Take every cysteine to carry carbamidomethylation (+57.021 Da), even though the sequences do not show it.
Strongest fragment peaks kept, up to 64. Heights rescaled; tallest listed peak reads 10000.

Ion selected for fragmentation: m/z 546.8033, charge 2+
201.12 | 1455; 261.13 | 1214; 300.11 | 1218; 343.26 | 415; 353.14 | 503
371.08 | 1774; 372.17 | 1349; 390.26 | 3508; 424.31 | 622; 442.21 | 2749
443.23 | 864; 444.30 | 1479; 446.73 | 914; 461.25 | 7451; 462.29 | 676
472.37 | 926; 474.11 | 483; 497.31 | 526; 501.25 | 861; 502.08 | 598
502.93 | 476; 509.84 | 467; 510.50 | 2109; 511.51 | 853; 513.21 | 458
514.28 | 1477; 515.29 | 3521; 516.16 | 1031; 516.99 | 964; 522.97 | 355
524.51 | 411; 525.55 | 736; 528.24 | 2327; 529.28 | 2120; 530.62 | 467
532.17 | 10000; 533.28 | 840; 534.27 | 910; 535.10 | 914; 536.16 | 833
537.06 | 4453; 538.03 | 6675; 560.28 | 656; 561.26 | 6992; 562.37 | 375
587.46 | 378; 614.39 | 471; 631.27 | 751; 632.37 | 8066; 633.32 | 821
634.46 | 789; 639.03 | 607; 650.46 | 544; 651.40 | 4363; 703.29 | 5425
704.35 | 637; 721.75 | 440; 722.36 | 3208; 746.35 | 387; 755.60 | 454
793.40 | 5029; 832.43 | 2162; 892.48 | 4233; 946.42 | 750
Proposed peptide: AEVAALAAENK(+6)
Estimated confidence: confident, 99%
Modifications: a heavy SILAC label on K11
Elemental formula: C40[13C]6H79N13O17
Calculated monoisotopic mass: 1091.5918 Da
Error: +0.2 ppm
Explained intensity: 28%
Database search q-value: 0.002
Protein match: ATP-dependent 6-phosphofructokinase subunit alpha (PFK1, P16861)
Protein's organism: Saccharomyces cerevisiae
Stretches of unproven order: A1-E2, L6-K11
Fragment assignments:
  201.12 b2
  300.11 b3
  343.26 a4
  353.14 b4-18
  371.08 b4
  424.31 b5-18
  442.21 b5
  443.23 b5 isotope
  446.73 y9(2+)
  538.03 precursor-18(2+)
  651.40 y6
  722.36 y7
  793.40 y8
  892.48 y9

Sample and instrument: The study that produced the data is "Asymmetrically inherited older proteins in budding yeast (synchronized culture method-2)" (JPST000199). The sample analysed here came from Saccharomyces cerevisiae. Conditions of this sample: run type: fraction series; material: daughter cells; time: one synchronized cell cycle from virgin G1 cells; fraction: 4. Digestion was done with trypsin. Which instrument? LTQ Orbitrap. Expect fragment mass errors of up to 0.5 m/z.